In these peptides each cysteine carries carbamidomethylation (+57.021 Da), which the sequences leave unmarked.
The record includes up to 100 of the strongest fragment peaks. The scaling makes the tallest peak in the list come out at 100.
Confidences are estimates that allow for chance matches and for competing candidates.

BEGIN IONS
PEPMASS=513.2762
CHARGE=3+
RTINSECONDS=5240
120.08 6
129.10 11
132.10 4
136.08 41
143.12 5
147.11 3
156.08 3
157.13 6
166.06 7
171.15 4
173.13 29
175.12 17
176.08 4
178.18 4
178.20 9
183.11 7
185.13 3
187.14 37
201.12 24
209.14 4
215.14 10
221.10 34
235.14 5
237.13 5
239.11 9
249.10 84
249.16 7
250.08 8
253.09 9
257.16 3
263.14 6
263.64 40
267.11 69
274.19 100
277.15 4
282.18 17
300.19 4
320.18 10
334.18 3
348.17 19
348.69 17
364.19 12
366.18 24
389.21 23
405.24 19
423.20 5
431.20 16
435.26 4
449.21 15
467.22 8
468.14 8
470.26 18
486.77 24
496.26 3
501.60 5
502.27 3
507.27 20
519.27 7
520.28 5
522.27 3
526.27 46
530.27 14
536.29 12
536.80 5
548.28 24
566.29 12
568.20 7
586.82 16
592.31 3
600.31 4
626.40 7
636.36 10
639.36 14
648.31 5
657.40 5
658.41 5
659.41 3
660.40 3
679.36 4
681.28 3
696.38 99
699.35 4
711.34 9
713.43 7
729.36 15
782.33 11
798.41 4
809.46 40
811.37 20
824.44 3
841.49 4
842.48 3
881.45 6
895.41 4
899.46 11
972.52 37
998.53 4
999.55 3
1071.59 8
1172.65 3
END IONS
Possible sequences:
1. EHVTVYLGLHDVR	99%
Formula: C69H108N20O20
Error: +1.2 ppm
Share of listed intensity explained: 75%
Source protein: Isoform 2 of Mannan-binding lectin serine protease 1 (MASP1, P48740-2)
Protein's organism: Homo sapiens
Observed mass: 1536.807 Da
Residues the ladder does not order: none
Explained peaks: 136.08 immonium Y, 173.13 internal-VT-CO, 175.12 y1, 183.11 internal-VT-H2O, 201.12 internal-VT, 209.14 internal-HV-CO, 235.14 internal-VY-CO, 237.13 internal-HV, 239.11 a2, 249.10 b2-H2O, 249.16 internal-YL-CO, 253.09 internal-HD, 257.16 y2-NH3, 263.14 internal-VY, 263.64 y4 2+, 267.11 b2, 274.19 y2, 277.15 internal-YL, 282.18 internal-VTV-H2O, 300.19 internal-VTV, 320.18 y5 2+, 334.18 internal-YLG, 348.17 b3-H2O, 348.69 y6 2+, 364.19 internal-TVY, 366.18 b3, 389.21 y3, 405.24 y7 2+, 423.20 internal-GLHD, 449.21 b4-H2O, 467.22 b4, 470.26 y12 3+, 486.77 y8 2+, 507.27 prec-H2O 3+, 526.27 y4, 548.28 b5-H2O, 566.29 b5, 586.82 y10 2+, 636.36 y11 2+, 639.36 y5, 679.36 y6-NH3, 696.38 y6, 711.34 b6-H2O, 729.36 b6, 809.46 y7, 824.44 b7-H2O, 881.45 b8-H2O, 899.46 b8, 972.52 y8, 1071.59 y9, 1172.65 y10

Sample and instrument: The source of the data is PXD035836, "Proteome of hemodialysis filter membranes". The sample was obtained from Homo sapiens. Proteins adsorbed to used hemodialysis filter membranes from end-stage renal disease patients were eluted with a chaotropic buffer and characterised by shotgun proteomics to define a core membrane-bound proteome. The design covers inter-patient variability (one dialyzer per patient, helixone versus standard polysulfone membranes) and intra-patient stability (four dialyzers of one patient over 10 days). The sample: material: hemodialysis membrane eluate; clinical group: end stage renal disease; treatment: hemodialysis; extract: chaotropic buffer elution; method: Orbitrap Fusion Lumos. Cleaved with trypsin. Fragmentation was done with HCD.